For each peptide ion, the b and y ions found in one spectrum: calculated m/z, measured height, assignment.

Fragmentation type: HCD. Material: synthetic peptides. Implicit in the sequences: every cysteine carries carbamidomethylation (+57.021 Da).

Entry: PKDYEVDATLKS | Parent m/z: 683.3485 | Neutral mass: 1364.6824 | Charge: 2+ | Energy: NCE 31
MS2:
m=106.050 h=0.010 "y1"
m=226.155 h=1.000 "b2"
m=234.145 h=0.990 "y2"
m=341.182 h=0.430 "b3"
m=347.229 h=0.180 "y3"
m=424.195 h=0.030 "b7^2"
m=448.277 h=0.150 "y4"
m=459.714 h=0.030 "b8^2"
m=504.245 h=0.140 "b4"
m=510.238 h=0.060 "b9^2"
m=513.261 h=0.020 "y9^2"
m=519.314 h=0.290 "y5"
m=566.780 h=0.030 "b10^2"
m=630.827 h=0.210 "b11^2"
m=633.288 h=0.220 "b5"
m=634.341 h=0.210 "y6"
m=634.822 h=0.520 "y11^2"
m=732.356 h=0.250 "b6"
m=733.409 h=0.190 "y7"
m=847.383 h=0.180 "b7"
m=862.452 h=0.160 "y8"
m=918.420 h=0.140 "b8"
m=1019.468 h=0.370 "b9"
m=1025.515 h=0.240 "y9"
m=1132.552 h=0.530 "b10"
m=1140.542 h=0.780 "y10"
m=1268.637 h=0.110 "y11"

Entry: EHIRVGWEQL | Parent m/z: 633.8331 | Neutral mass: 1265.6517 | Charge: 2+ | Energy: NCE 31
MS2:
m=132.102 h=0.121 "y1"
m=260.160 h=0.190 "y2"
m=267.109 h=0.811 "b2"
m=380.193 h=0.207 "b3"
m=439.735 h=0.155 "b7^2"
m=504.257 h=0.345 "b8^2"
m=536.294 h=0.293 "b4"
m=568.286 h=0.345 "b9^2"
m=569.312 h=0.328 "y9^2"
m=635.362 h=0.121 "b5"
m=692.384 h=0.207 "b6"
m=878.463 h=0.586 "b7"
m=887.473 h=0.500 "y7"
m=1000.557 h=0.689 "y8"
m=1007.506 h=1.000 "b8"
m=1135.564 h=0.121 "b9"

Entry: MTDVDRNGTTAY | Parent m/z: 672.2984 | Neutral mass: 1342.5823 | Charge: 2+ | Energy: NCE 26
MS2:
m=182.081 h=1.000 "y1"
m=233.095 h=0.550 "b2"
m=253.118 h=0.800 "y2"
m=348.122 h=0.410 "b3"
m=354.166 h=0.170 "y3"
m=445.195 h=0.080 "b8^2"
m=447.191 h=0.100 "b4"
m=455.214 h=0.020 "y4"
m=495.719 h=0.110 "b9^2"
m=512.235 h=0.020 "y5"
m=546.243 h=0.260 "b10^2"
m=562.218 h=0.050 "b5"
m=581.761 h=0.220 "b11^2"
m=606.778 h=0.030 "y11^2"
m=626.278 h=0.030 "y6"
m=718.319 h=0.120 "b6"
m=782.379 h=0.170 "y7"
m=832.362 h=0.130 "b7"
m=889.383 h=0.150 "b8"
m=897.406 h=0.510 "y8"
m=990.431 h=0.450 "b9"
m=996.474 h=0.260 "y9"
m=1091.479 h=0.560 "b10"
m=1111.501 h=0.790 "y10"
m=1162.516 h=0.450 "b11"
m=1212.549 h=0.310 "y11"

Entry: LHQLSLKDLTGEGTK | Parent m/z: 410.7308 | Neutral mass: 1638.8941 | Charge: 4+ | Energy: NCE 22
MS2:
m=147.113 h=0.110 "y1"
m=153.095 h=0.010 "y3^2"
m=217.616 h=0.010 "y4^2"
m=246.127 h=0.100 "y5^2"
m=248.160 h=0.040 "y2"
m=251.150 h=0.120 "b2"
m=290.166 h=0.080 "b5^2"
m=296.650 h=0.060 "y6^2"
m=305.182 h=0.520 "y3"
m=379.209 h=0.110 "b3"
m=383.892 h=0.040 "b10^3"
m=410.756 h=1.000 "b7^2"
m=434.225 h=0.170 "y4"
m=468.269 h=0.300 "b8^2"
m=474.753 h=0.050 "y9^2"
m=491.246 h=0.800 "y5"
m=492.293 h=0.060 "b4"
m=509.611 h=0.030 "y14^3"
m=524.811 h=0.640 "b9^2"
m=531.295 h=0.090 "y10^2"
m=574.812 h=0.070 "y11^2"
m=575.335 h=0.130 "b10^2"
m=579.325 h=0.070 "b5"
m=592.294 h=0.040 "y6"
m=603.846 h=0.140 "b11^2"
m=692.409 h=0.100 "b6"
m=935.531 h=0.030 "b8"

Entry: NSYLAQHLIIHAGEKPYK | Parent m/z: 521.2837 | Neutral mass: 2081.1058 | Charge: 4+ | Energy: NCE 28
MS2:
m=147.113 h=0.060 "y1"
m=202.082 h=0.140 "b2"
m=361.198 h=0.010 "y6^2"
m=365.146 h=0.060 "b3"
m=396.716 h=0.040 "y7^2"
m=407.229 h=0.070 "y3"
m=465.246 h=0.090 "y8^2"
m=469.270 h=0.070 "y12^3"
m=478.230 h=0.020 "b4"
m=511.956 h=0.060 "y13^3"
m=520.780 h=0.320 "b9^2"
m=535.324 h=0.030 "y4"
m=535.635 h=0.680 "y14^3"
m=559.302 h=0.020 "b15^3"
m=573.330 h=1.000 "y15^3"
m=578.330 h=0.100 "y10^2"
m=627.684 h=0.680 "y16^3"
m=634.872 h=0.130 "y11^2"
m=656.695 h=0.360 "y17^3"
m=703.401 h=0.180 "y12^2"
m=721.388 h=0.090 "y6"
m=767.430 h=0.060 "y13^2"
m=774.402 h=0.010 "b14^2"
m=792.425 h=0.110 "y7"
m=802.949 h=0.200 "y14^2"
m=859.491 h=0.070 "y15^2"
m=929.484 h=0.030 "y8"
m=1042.568 h=0.020 "y9"

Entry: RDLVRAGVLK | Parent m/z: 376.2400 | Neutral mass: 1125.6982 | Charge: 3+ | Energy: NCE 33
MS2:
m=147.113 h=0.406 "y1"
m=260.197 h=0.062 "y2"
m=272.135 h=0.156 "b2"
m=320.698 h=0.156 "b5^2"
m=356.217 h=0.062 "b6^2"
m=384.727 h=1.000 "b7^2"
m=385.219 h=0.469 "b3"
m=434.262 h=0.875 "b8^2"
m=484.288 h=0.094 "b4"
m=490.804 h=0.219 "b9^2"
m=768.448 h=0.062 "b7"
m=867.516 h=0.094 "b8"

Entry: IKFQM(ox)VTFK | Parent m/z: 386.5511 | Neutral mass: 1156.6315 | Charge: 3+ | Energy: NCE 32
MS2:
m=147.113 h=1.000 "y1"
m=198.118 h=0.010 "y3^2"
m=242.186 h=0.110 "b2"
m=294.181 h=0.820 "y2"
m=332.678 h=0.020 "b5^2"
m=389.255 h=0.050 "b3"
m=395.229 h=0.780 "y3"
m=458.733 h=0.020 "y7^2"
m=494.297 h=0.400 "y4"
m=517.313 h=0.040 "b4"
m=522.781 h=0.350 "y8^2"
m=641.333 h=0.170 "y5"
m=664.349 h=0.030 "b5"
m=769.391 h=0.180 "y6"
m=916.460 h=0.220 "y7"

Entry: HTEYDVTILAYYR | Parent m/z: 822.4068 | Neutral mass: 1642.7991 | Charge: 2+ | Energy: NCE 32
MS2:
m=175.119 h=0.150 "y1"
m=239.114 h=0.900 "b2"
m=338.182 h=0.050 "y2"
m=368.156 h=0.120 "b3"
m=501.246 h=0.080 "y3"
m=531.220 h=0.090 "b4"
m=536.769 h=0.010 "b9^2"
m=572.283 h=0.140 "y4"
m=646.247 h=0.190 "b5"
m=685.367 h=0.230 "y5"
m=745.315 h=0.080 "b6"
m=798.451 h=0.160 "y6"
m=846.363 h=0.030 "b7"
m=899.499 h=0.440 "y7"
m=959.447 h=0.040 "b8"
m=998.567 h=0.550 "y8"
m=1072.531 h=0.040 "b9"
m=1113.594 h=0.430 "y9"
m=1143.568 h=0.040 "b10"
m=1276.657 h=0.590 "y10"
m=1306.631 h=0.010 "b11"
m=1405.700 h=1.000 "y11"
m=1506.747 h=0.790 "y12"